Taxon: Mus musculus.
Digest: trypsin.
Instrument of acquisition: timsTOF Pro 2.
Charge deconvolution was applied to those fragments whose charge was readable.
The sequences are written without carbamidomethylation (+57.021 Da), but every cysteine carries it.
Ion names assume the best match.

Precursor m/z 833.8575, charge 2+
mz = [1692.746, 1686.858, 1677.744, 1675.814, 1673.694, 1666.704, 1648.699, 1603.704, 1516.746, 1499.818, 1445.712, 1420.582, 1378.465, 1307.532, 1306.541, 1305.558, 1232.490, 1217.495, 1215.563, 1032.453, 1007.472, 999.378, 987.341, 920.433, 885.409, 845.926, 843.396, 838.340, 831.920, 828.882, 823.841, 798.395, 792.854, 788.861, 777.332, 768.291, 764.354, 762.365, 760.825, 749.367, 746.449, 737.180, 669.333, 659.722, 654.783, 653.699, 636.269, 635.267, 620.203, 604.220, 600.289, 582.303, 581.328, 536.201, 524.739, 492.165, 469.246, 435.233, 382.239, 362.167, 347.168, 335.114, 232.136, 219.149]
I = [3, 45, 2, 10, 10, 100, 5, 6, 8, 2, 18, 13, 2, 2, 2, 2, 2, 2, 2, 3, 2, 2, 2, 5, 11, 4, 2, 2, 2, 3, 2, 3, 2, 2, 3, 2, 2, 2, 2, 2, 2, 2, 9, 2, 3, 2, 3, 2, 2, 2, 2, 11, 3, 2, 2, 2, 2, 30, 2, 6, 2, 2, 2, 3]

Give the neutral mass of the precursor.
(m/z − 1.00728) × 2 = 1665.700 Da.

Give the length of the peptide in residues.
The peptide has 14 residues.

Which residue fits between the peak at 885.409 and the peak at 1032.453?
The peaks are 147.044 apart, matching methionine (M) with oxidation with residue mass 147.035.

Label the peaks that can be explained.
a2 219.149; b3 362.167; y3 435.233; y4 582.303; b6 635.267; y5 669.333; y7 885.409; y8 1032.453; b11 1232.490; y11 1305.558; y12 1420.582; p 1666.704

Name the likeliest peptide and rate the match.
  FVDSGEM(ox)SESFPYR	very high

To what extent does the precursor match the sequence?
m/z calculated: 833.8563. Resulting error: +1.4 ppm.

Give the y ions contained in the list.
y3, y4, y5, y7, y8, y11 and y12.

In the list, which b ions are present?
b3, b6 and b11.

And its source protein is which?
Histone lysine acetyltransferase CREBBP (Crebbp, P45481), residues 1380 to 1393; it is shared, with other genes numbering 1.